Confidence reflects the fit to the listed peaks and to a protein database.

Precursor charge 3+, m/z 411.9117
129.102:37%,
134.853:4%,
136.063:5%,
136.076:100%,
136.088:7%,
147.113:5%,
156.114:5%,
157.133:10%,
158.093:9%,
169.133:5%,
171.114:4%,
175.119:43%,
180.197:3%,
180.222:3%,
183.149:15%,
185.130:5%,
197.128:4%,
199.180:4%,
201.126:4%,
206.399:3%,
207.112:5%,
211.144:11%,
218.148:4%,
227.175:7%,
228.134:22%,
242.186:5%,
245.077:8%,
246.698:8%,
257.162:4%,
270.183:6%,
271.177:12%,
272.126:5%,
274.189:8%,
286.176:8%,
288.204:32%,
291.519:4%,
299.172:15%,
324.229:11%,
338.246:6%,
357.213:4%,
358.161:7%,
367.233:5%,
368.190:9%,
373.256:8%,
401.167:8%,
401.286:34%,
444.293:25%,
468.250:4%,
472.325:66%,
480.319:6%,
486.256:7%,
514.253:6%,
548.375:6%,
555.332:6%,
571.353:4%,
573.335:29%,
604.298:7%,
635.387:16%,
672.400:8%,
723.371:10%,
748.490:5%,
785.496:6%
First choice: IKDELYAILR (prob. 0.99)
Theoretical neutral mass: 1232.7129 Da
Precursor mass error: +0.3 ppm
Cleavages seen: 8 of 9
Species: Cupriavidus metallidurans
Order taken from the database: I1-K2
Peak labels: immonium Y at 136.076, int AI-CO at 157.133, y1-NH3 at 158.093, y1 at 175.119, int AI at 185.130, int IL-CO at 199.180, int IL at 227.175, b2 at 242.186, int DE at 245.077, y2-NH3 at 271.177, y2 at 288.204, b3 at 357.213, int DEL at 358.161, y3 at 401.286, b4-H2O at 468.250, y4 at 472.325, b4 at 486.256, y5 at 635.387

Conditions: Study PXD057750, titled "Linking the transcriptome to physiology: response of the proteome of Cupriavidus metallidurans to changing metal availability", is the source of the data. The sample derives from Cupriavidus metallidurans CH34. Sample conditions: medium: Tris-buffered mineral salt medium with sodium gluconate. Digestion protease: trypsin. These are HCD spectra acquired on Orbitrap Exploris 480.